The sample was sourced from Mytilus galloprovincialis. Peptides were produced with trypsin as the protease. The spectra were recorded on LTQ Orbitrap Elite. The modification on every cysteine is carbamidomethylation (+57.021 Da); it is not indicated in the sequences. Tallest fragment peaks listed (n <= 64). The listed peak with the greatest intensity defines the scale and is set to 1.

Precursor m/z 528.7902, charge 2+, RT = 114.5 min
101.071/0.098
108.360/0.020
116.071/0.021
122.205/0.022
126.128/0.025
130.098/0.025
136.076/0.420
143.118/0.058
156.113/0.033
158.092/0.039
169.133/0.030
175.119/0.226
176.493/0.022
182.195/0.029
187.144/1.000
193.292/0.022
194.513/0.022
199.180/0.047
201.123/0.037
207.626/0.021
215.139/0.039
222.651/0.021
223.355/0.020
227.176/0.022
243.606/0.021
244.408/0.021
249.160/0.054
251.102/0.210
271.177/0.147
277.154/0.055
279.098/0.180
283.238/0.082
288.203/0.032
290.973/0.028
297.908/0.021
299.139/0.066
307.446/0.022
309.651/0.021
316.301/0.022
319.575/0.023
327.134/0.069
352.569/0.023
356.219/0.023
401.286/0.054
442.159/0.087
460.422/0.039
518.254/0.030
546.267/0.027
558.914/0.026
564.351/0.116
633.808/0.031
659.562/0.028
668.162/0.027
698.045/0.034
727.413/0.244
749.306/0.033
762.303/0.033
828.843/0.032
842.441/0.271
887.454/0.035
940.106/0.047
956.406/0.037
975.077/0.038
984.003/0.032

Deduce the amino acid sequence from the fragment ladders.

Given a precursor m/z of 528.7902 and a charge of 2+, the neutral mass equals 1055.566 Da.

y series, read from the C-terminus, beginning at water plus a proton (19.018):
y1 175.119: +156.101 = R
y2 288.203: +113.084 = L/I
y3 401.286: +113.083 = L/I
y4 564.351: +163.065 = Y
y5 727.413: +163.062 = Y
y6 842.441: +115.028 = D
Remainder from the last y ion to MH+: 214.13 = possibly L/I + T (order not shown)

Combined: [214.13 Da]DYYLLR. These steps give only the mass of each gap. Each L may be isoleucine.

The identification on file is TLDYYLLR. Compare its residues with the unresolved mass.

TL weighs 214.132, for the gap of 214.13.
Total: 1055.565 Da calculated, 1055.566 Da from the precursor.

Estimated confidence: very strong
Ions assigned:
imm(Y): 136.076
y1-17: 158.092
y1: 175.119
a2: 187.144
int. LL-28: 199.180
b2: 215.139
int. LL: 227.176
int. YL-28: 249.160
int. DY-28: 251.102
y2-17: 271.177
int. YL: 277.154
int. DY: 279.098
y2: 288.203
int. YY-28: 299.139
int. YY: 327.134
y3: 401.286
int. DYY: 442.159
y4: 564.351
y5: 727.413
y6: 842.441